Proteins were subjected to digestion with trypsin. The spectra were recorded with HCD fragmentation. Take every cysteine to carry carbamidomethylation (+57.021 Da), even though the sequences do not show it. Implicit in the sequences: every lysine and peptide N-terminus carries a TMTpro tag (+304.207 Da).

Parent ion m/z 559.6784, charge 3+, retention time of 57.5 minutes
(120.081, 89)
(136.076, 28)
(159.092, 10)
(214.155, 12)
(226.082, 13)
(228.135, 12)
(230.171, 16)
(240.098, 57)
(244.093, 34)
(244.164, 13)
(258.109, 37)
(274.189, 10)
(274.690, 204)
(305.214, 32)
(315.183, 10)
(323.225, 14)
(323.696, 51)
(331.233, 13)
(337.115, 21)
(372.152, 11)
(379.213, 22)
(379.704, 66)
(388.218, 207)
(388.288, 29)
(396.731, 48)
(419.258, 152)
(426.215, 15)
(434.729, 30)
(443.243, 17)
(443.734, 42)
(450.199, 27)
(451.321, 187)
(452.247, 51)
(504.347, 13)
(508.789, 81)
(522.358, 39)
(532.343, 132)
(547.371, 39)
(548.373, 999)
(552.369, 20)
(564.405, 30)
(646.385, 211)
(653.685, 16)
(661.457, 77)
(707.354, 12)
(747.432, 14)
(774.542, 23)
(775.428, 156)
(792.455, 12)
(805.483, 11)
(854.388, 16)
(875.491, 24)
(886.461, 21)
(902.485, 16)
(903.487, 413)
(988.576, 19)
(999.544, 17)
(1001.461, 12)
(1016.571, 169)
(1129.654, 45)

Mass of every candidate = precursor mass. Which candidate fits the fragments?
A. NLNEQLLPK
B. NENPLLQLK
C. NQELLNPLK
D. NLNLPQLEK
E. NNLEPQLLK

Candidate A. A count of matched b and y ions gives 13 for A, 3 for B, 6 for C, 4 for D and 5 for E.

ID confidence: 99%
Fragment matches:
m/z 226.082: internal-NE-18
m/z 228.135: internal-LN
m/z 240.098: internal-EQ-18
m/z 244.093: internal-NE
m/z 258.109: internal-EQ
m/z 274.690: y_2^2+
m/z 305.214: whole tag
m/z 331.233: y_3^2+
m/z 372.152: internal-NEQ
m/z 419.258: b_1
m/z 451.321: y_1
m/z 504.347: a_2
m/z 532.343: b_2
m/z 548.373: y_2
m/z 646.385: b_3
m/z 661.457: y_3
m/z 747.432: a_4
m/z 774.542: y_4
m/z 775.428: b_4
m/z 875.491: a_5
m/z 886.461: b_5-17
m/z 903.487: b_5
m/z 988.576: a_6
m/z 999.544: b_6-17
m/z 1016.571: b_6
m/z 1129.654: b_7